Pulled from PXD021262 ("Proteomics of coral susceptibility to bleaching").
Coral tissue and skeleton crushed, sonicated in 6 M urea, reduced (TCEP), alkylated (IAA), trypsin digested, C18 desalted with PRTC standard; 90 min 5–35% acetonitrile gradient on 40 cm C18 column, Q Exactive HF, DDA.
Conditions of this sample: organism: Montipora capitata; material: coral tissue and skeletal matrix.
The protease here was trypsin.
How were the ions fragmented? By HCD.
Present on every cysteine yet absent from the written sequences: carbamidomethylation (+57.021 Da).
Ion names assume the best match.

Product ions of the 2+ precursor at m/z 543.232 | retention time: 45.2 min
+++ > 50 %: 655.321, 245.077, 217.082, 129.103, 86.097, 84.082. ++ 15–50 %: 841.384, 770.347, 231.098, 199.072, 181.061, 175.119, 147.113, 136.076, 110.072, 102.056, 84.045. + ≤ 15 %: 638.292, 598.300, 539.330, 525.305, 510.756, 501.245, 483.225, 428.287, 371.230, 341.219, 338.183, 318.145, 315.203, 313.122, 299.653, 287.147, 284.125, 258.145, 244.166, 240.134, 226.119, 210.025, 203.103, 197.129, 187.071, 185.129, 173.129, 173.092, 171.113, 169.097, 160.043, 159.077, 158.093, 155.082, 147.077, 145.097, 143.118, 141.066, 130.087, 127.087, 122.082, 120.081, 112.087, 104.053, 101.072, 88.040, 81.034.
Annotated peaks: 84.05 is imm. E-H2O; 88.04 is a(1); 102.06 is imm. E; 112.09 is imm. R-NH3; 127.09 is int(GP-CO); 136.08 is imm. Y; 155.08 is int(GP); 158.09 is y(1)-NH3; 159.08 is int(AD-CO); 175.12 is y(1); 187.07 is int(AD); 217.08 is a(2); 245.08 is b(2); 299.65 is y(4)++; 318.15 is int(GPY); 338.18 is y(2); 501.25 is y(3); 598.30 is y(4); 638.29 is y(5)-NH3; 655.32 is y(5); 770.35 is y(6); 841.38 is y(7)
Assignment: DEADGPYYR - 99%
Modifications: none
Molecular formula: C47H64N12O18
Calculated monoisotopic mass: 1084.4462 Da
Intensity explained: 49%
Cleavages seen: 7 of 8
Specificity: one end was not made by the enzyme
Residues whose order the peaks leave open: D1-E2